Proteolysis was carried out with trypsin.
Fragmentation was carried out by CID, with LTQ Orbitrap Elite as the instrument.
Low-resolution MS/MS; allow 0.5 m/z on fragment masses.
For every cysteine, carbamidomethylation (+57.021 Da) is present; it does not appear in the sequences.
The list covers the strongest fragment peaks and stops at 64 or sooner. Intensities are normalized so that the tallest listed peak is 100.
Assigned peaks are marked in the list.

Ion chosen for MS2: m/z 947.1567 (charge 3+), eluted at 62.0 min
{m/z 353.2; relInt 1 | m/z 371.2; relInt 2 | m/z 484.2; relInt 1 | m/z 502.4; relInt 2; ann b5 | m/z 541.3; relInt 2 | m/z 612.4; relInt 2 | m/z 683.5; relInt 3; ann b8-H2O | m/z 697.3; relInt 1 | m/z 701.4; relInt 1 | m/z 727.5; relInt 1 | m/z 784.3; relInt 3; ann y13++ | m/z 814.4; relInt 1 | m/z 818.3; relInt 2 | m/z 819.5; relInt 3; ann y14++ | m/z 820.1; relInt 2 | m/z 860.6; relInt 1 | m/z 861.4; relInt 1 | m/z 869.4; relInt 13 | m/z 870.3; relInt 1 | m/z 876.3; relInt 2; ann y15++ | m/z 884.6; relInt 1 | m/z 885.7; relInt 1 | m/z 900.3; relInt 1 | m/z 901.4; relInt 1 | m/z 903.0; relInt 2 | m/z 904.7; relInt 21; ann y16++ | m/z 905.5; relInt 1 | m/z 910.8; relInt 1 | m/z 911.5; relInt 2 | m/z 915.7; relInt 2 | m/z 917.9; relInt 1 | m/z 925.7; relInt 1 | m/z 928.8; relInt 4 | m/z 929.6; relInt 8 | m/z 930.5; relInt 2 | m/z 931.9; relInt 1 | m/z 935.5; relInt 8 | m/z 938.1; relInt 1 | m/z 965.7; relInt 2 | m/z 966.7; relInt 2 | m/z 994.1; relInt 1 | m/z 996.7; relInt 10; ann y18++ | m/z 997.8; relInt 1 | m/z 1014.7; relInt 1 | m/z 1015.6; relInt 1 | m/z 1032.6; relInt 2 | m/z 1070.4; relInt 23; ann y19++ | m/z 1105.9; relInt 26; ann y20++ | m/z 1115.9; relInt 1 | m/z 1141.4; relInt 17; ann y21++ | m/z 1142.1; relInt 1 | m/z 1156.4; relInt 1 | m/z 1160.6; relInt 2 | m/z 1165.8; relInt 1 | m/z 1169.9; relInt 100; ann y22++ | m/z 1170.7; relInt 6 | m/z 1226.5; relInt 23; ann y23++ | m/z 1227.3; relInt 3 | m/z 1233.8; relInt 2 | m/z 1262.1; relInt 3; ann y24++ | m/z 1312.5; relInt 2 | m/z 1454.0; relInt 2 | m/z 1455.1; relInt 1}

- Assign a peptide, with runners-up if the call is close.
  ESTALGAAFLAGLAIGYWNDLDEVKSK
Estimated probability: 99%

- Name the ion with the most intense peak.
  The ion observed at m/z 1169.9 is y22++. It represents the last 22 residues (GAAFLAGLAIGYWNDLDEVKSK), charge 2+.

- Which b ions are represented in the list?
  b5.

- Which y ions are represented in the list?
  y13, y14, y15, y16, y18, y19, y20, y21, y22, y23 and y24.

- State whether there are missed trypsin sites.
  Yes: after K25 (1 in all).